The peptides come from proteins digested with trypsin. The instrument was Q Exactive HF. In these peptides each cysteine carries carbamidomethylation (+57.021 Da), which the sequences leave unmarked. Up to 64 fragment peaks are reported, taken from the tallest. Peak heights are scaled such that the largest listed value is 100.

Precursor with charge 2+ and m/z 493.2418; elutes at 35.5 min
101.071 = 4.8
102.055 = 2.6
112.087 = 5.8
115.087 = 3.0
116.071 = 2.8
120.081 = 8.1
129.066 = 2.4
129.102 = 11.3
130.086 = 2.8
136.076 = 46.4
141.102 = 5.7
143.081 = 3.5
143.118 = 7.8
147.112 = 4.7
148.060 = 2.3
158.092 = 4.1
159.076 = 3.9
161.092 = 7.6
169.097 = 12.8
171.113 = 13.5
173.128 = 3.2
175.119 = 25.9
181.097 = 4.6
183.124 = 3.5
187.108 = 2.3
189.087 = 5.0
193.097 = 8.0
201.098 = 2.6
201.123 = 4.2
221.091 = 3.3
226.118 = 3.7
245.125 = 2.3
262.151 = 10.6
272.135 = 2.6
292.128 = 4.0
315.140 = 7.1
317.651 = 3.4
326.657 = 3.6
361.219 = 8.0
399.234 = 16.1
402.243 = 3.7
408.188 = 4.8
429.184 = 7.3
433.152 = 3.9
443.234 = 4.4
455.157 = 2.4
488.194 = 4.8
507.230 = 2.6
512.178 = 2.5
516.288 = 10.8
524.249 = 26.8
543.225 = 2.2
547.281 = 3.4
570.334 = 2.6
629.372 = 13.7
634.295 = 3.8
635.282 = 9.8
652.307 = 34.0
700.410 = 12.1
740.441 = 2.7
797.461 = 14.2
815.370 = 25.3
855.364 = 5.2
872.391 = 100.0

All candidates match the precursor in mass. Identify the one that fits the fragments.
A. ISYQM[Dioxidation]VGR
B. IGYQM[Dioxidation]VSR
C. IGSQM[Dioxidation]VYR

B, IGYQM[Dioxidation]VSR.

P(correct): 0.90
Peak labels: {"y1": 175.119, "y2": 262.151, "y3": 361.219, "y4": 524.249, "y5": 652.307, "y5++": 326.657, "y6": 815.370, "y6++": 408.188, "y7": 872.391, "b2": 171.113, "y1-NH3": 158.092, "y2-NH3": 245.125, "y5-H2O": 634.295, "y5-NH3": 635.282, "y5-H2O++": 317.651, "y7-NH3": 855.364, "a2": 143.118, "int VS-H2O": 169.097, "int VS": 187.108, "int GY-CO": 193.097, "int GY": 221.091, "int YQ": 292.128, "int YQM[Dioxidation]": 455.157, "int GYQM[Dioxidation]": 512.178, "Imm-Q": 101.071, "Imm-R-NH3": 112.087, "Imm-Y": 136.076}